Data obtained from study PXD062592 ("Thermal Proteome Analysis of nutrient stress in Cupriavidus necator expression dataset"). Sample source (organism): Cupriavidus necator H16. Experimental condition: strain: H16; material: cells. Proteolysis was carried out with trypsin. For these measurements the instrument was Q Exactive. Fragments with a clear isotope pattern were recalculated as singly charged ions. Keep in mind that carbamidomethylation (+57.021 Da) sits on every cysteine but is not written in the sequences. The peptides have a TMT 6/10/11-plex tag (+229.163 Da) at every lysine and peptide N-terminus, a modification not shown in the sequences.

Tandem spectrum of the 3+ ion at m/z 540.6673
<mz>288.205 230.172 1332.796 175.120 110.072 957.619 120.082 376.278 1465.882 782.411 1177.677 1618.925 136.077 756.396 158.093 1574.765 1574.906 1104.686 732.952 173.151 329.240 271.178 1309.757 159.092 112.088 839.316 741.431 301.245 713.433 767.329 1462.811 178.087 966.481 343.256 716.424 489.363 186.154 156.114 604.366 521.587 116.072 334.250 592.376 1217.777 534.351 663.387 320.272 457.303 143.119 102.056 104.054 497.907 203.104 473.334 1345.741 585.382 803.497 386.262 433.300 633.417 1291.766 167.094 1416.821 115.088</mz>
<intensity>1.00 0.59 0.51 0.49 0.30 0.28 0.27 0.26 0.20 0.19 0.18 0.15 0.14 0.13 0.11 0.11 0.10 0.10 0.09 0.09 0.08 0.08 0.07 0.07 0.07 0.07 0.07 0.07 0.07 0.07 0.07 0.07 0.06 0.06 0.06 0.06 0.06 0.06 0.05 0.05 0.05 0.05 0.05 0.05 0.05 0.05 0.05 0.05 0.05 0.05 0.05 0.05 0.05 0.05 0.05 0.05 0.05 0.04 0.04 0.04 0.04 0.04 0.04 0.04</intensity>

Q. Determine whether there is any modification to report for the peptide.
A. No modifications to list.

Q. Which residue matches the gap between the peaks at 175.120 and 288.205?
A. The spacing comes out at 113.085. That corresponds to leucine or isoleucine (L/I), residue mass 113.084.

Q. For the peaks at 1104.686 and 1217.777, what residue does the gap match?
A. Observed 113.091, residue mass 113.084, matched to leucine or isoleucine (L/I).

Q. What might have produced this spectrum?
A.
1. VGVKDFIDLR, confident

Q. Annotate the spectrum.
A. y1 = 175.120; y2 = 288.205; y5 = 663.387; y9 = 1291.766; b1 = 329.240; b2 = 386.262; b5 = 957.619; b6 = 1104.686; b7 = 1217.777; b8 = 1332.796; y1-17 = 158.093; y2-17 = 271.178; a1 = 301.245; Imm-R-17 = 112.088; Imm-F = 120.082; cleaved tag = 230.172

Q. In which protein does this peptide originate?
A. Flp pilus assembly ATPase (cpaE2, Q0K4T7), residues 95 to 104.